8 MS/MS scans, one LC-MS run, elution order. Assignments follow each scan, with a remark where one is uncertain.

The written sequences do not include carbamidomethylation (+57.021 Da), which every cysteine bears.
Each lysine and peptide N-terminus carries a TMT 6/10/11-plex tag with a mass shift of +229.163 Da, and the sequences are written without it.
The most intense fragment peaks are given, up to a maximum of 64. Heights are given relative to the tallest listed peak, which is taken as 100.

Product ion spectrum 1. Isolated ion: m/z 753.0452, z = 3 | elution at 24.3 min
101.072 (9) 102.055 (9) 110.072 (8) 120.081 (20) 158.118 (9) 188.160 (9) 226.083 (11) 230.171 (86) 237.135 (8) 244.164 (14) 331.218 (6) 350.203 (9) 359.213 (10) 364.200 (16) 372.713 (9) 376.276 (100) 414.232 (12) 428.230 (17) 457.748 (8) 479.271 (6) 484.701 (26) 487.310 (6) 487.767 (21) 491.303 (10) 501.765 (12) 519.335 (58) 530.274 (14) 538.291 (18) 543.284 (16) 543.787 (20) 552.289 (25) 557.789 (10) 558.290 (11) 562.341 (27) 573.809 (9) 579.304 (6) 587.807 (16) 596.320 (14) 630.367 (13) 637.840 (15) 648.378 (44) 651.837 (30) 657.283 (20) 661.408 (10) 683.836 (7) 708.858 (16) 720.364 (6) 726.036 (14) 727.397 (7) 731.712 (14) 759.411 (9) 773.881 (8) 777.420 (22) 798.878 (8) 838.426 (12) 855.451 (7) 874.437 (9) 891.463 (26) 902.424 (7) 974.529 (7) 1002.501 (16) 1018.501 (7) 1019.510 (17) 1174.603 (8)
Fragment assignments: y1 = 376.276, intact tag = 230.171, y2 = 519.335, y3 = 648.378, y5 = 891.463, y4 = 777.420, immonium F = 120.081, y6-NH3 = 1002.501, parent-CH4SO^3+ = 731.712, y3-H2O = 630.367, b1 = 359.213, immonium E = 102.055, immonium Q = 101.072, y5-NH3 = 874.437, y4-H2O = 759.411, b8-CH4SO = 1174.603, b5-NH3 = 902.424, b5-CH4SO = 855.451, b9^2+ = 683.836, b4-CH4SO = 727.397, a1 = 331.218
Proposed sequence: ERM[Oxidation]EQFTAQNEEE[Methyl]K (confidence 0.85); or ERM[Oxidation]EQFTAQNEE[Methyl]EK (confidence 0.05)
Same sequence; the site is what is uncertain.
Calculated mass: 2256.1098 Da
Intensity explained: 46%

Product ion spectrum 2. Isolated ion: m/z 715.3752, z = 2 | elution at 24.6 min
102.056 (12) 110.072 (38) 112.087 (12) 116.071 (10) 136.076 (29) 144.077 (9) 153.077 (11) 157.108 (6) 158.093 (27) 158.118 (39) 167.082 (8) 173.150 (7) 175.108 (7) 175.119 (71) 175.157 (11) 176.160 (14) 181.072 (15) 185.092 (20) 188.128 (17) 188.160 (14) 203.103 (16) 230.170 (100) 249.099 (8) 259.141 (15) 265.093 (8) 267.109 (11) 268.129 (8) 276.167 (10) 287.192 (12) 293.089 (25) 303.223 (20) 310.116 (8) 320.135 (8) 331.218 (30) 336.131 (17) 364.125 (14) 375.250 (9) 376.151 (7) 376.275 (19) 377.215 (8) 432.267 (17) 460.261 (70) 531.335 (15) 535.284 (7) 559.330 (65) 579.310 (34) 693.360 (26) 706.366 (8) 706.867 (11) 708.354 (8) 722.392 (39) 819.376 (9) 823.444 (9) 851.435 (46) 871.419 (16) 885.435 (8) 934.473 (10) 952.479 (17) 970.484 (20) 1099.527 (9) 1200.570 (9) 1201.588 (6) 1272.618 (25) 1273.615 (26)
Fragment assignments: intact tag = 230.170, y1 = 175.119, b2 = 460.261, b3 = 559.330, b5 = 851.435, b4 = 722.392, y5 = 579.310, b1 = 331.218, immonium Y = 136.076, y1-NH3 = 158.093, internal TT-H2O = 185.092, y8 = 970.484, a1 = 303.223, a2 = 432.267, b6 = 952.479, y7 = 871.419, internal TT = 203.103, y2-NH3 = 259.141, a3 = 531.335, immonium R-NH3 = 112.087, immonium E = 102.056, parent-H2O^2+ M+1 = 706.867, b6-H2O = 934.473, y2 = 276.167, a5 = 823.444, y9 = 1099.527, y3 = 377.215, y6 = 708.354, parent-H2O^2+ = 706.366, internal TT-CO = 175.108, y1-H2O = 157.108
Proposed sequence: TEVYETTTTR (confidence 0.99)
Calculated mass: 1428.7299 Da
Intensity explained: 63%

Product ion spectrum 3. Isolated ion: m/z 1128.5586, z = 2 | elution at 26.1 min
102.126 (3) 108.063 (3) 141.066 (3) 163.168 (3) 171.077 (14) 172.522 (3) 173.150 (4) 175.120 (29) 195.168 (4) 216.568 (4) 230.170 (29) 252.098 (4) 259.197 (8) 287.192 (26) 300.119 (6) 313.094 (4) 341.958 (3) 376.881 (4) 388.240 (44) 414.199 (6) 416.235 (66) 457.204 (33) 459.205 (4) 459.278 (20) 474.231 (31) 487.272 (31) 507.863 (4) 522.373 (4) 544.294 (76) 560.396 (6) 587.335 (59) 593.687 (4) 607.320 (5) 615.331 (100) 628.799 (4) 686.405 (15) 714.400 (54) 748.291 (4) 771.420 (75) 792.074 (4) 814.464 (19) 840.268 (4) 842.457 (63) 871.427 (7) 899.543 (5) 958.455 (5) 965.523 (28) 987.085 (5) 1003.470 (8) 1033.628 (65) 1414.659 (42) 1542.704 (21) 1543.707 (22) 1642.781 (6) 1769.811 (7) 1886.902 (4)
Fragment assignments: b5 = 615.331, b4 = 544.294, b7 = 771.420, b2 = 416.235, b8 = 842.457, a5 = 587.335, b6 = 714.400, a2 = 388.240, y16 = 1414.659, y4-NH3 = 457.204, y4 = 474.231, b3 = 487.272, intact tag = 230.170, y1 = 175.120, b1 = 287.192, y18 M+1 = 1543.707, y18 = 1542.704, a3 = 459.278, a8 = 814.464, a6 = 686.405, internal P[Oxidation]G = 171.077, a1 = 259.197, y9 = 871.427, internal P[Oxidation]GE = 300.119, y10 = 958.455
Proposed sequence: GEAGAVGAP[Oxidation]GSAGASGP[Oxidation]GGLP[Oxidation]GER (confidence 0.70)

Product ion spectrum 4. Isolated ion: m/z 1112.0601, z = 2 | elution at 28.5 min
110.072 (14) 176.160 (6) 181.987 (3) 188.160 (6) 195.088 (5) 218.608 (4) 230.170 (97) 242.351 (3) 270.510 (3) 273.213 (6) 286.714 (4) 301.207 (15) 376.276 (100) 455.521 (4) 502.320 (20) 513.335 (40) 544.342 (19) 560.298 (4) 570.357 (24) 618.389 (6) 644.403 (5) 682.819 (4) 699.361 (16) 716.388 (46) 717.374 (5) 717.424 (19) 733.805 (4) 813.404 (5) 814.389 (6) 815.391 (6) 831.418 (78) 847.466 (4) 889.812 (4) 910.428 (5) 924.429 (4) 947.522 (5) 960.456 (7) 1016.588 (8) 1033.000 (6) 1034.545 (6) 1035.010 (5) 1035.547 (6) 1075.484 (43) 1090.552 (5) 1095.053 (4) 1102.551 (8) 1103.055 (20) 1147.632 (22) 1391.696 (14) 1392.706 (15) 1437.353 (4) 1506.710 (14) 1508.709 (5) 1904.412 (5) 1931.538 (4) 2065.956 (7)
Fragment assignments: y1 = 376.276, intact tag = 230.170, b6 = 831.418, b5 = 716.388, b8 = 1075.484, y2 = 513.335, y3 = 570.357, y8 = 1147.632, parent-NH3^2+ = 1103.055, b3 = 544.342, y4 = 717.424, b5-NH3 = 699.361, b1 = 301.207, y10 M+1 = 1392.706, y10 = 1391.696, immonium H = 110.072, parent-H2O^2+ = 1102.551, b7 = 960.456, b6-NH3 M+1 = 815.391, a1 = 273.213, y7 M+1 = 1035.547, b6-NH3 = 814.389, y7 = 1034.545, b6-H2O = 813.404, y6 = 947.522, internal GH = 195.088
Proposed sequence: ASRGDDEDISTEFGHK as its M+1 isotope (confidence 0.99)
Calculated mass: 2221.1017 Da
Intensity explained: 80%

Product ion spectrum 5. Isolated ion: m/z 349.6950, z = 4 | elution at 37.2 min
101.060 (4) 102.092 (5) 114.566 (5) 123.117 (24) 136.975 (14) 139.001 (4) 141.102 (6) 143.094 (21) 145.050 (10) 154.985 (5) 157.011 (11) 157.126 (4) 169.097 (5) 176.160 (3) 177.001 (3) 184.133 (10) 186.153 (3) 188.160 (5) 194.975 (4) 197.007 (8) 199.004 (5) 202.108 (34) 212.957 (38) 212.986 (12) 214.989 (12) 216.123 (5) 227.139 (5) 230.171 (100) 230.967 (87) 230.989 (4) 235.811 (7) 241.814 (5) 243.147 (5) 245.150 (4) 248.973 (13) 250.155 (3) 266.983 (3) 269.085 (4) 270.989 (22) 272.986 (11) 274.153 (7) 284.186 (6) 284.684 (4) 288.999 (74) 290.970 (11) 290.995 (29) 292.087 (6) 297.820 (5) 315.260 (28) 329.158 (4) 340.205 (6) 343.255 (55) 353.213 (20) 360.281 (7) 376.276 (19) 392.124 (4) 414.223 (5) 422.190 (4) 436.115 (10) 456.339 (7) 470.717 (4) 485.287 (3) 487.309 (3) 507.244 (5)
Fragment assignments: intact tag = 230.171, b1 = 343.255, a1 = 315.260, y1 = 376.276, b2 = 456.339, y5^2+ = 422.190, y6^2+ = 470.717, y2-H2O = 487.309
Proposed sequence: LIPADNEK and a calcium ion in place of two protons (+37.947 Da), position not fixed by the fragments (confidence 0.40)

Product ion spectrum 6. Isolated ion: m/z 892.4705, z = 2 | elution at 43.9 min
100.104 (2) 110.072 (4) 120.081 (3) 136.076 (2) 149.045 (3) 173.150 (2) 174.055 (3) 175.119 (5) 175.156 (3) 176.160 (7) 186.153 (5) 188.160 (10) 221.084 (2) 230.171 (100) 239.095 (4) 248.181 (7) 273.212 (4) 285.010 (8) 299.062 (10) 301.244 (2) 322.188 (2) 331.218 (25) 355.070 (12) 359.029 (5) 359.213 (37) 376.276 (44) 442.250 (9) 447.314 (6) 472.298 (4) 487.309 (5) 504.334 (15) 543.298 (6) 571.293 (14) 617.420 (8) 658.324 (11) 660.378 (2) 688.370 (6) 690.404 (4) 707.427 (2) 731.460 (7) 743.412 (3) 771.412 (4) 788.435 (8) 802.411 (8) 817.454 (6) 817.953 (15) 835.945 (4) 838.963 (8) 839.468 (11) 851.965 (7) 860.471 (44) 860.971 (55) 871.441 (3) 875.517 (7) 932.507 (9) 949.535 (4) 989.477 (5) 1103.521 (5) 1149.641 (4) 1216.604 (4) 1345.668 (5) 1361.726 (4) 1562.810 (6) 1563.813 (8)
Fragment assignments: intact tag = 230.171, parent-CH4SO^2+ M+1 = 860.971, y1 = 376.276, parent-CH4SO^2+ = 860.471, b1 = 359.213, a1 = 331.218, y2 = 504.334, b3-CH4SO = 571.293, b4-CH4SO = 658.324, b2-CH4SO = 442.250, y5-NH3 = 932.507, y3 = 617.420, y4 = 731.460, b6-CH4SO = 989.477, y2-NH3 = 487.309, b7-CH4SO = 1103.521, b8-CH4SO = 1216.604, y9-CH4SO = 1361.726, y5 = 949.535, y7 = 1149.641, b5-CH4SO = 771.412
Proposed sequence: EM[Oxidation]ESIW[Dioxidation]NLQK (confidence 0.90)
Calculated mass: 1782.9228 Da
Intensity explained: 64%

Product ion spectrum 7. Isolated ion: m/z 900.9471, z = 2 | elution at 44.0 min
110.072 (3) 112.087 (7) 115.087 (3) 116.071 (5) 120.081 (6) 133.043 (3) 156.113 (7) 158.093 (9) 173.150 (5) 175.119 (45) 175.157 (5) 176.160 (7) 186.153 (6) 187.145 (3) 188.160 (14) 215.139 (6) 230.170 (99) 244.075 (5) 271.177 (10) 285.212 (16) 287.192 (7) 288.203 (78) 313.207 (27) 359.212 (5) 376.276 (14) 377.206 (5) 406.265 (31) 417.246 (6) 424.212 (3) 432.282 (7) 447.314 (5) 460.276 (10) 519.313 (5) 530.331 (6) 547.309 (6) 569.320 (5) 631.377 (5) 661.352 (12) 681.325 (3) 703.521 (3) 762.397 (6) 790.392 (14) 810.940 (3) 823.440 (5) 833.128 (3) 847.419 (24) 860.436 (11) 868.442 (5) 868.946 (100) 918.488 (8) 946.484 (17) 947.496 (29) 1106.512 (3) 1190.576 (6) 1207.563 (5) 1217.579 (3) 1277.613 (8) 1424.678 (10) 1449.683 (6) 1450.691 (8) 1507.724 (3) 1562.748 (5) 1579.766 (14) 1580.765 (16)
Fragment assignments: parent-CH4SO^2+ = 868.946, intact tag = 230.170, y2 = 288.203, y1 = 175.119, y8 = 947.496, b6-CH4SO = 847.419, b7-CH4SO = 946.484, b5-CH4SO = 790.392, b4-CH4SO = 661.352, y12 = 1424.678, y2-NH3 = 271.177, b2-CH4SO = 460.276, y1-NH3 = 158.093, y11 = 1277.613, b11-CH4SO M+1 = 1450.691, immonium R-NH3 = 112.087, b11-CH4SO = 1449.683, b3-CH4SO = 547.309, immonium F = 120.081, y3 = 417.246, y10 = 1190.576, y4 = 530.331, b1 = 377.206, y5 = 631.377, b9-CH4SO = 1207.563, b8-CH4SO = 1106.512, immonium C(cam) = 133.043
Proposed sequence: M[Oxidation]FSNQ[Deamidated]GVCTLEIR (confidence 0.85); or M[Oxidation]FSN[Deamidated]QGVCTLEIR (confidence 0.15)
Same sequence; the site is what is uncertain.
Calculated mass: 1799.8749 Da
Intensity explained: 66%

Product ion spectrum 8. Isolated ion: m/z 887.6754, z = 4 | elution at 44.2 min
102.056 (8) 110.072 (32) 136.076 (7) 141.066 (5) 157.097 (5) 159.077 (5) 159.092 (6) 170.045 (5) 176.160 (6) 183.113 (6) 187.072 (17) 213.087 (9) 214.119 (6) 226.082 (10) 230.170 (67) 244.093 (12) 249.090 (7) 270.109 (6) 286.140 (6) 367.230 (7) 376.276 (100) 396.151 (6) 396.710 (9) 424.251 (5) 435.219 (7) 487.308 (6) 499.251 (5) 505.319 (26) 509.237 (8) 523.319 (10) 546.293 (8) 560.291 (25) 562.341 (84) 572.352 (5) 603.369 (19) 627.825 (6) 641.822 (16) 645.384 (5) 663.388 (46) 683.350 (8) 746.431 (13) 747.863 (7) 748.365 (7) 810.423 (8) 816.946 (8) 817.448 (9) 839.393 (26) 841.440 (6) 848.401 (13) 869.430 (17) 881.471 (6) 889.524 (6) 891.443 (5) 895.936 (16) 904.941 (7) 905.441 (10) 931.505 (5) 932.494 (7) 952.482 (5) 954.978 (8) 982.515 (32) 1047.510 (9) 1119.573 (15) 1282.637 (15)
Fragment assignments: y1 = 376.276, y3 = 562.341, intact tag = 230.170, y4 = 663.388, immonium H = 110.072, b6 = 982.515, b13-H2O^2+ = 839.393, y2 = 505.319, b7^2+ = 560.291, b5 = 869.430, internal GE = 187.072, b8^2+ = 641.822, b14-H2O^2+ = 895.936, b7 = 1119.573, b8 = 1282.637, b13^2+ = 848.401, y5-CH4SO = 746.431, internal NE = 244.093, b3 = 523.319, b14^2+ M+1 = 905.441, internal NE-H2O = 226.082, y5-H2O^2+ = 396.710, b17^2+ = 1047.510, internal PD = 213.087, b4 = 683.350, immonium E = 102.056, y5 = 810.423, b14^2+ = 904.941, b5^2+ = 435.219, b10^2+ M+1 = 748.365, b1 = 367.230, immonium Y = 136.076, y7-CH4SO = 932.494, b10^2+ = 747.863, internal M[Oxidation]T = 249.090, internal PDG = 270.109, internal VN = 214.119, a5 = 841.440, internal VGE = 286.140, y2-H2O = 487.308, immonium W = 159.092, internal TG = 159.077, y4-H2O = 645.384, internal GV = 157.097, internal TG-H2O = 141.066, b2 = 424.251
Proposed sequence: HGVCWIHYPDGGSLVGEVNEDGEM[Oxidation]TGEK as its M+1 isotope (confidence 0.98)
Calculated mass: 3545.6597 Da
Intensity explained: 86%

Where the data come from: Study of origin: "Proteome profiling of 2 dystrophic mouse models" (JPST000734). Source species: Mus musculus. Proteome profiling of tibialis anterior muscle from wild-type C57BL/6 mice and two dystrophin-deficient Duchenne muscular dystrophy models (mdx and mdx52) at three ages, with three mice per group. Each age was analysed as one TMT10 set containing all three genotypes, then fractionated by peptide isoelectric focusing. Experimental condition: strain: C57BL/6 background; material: tibialis anterior muscle; health: mixed: healthy and Duchenne muscular dystrophy models; multiplexed genotypes: wild type, mdx, mdx52 (3 mice each); fraction: IEF fraction 47. Enzymatic digestion was performed using trypsin. Tandem mass spectra were obtained on Q Exactive by means of HCD fragmentation.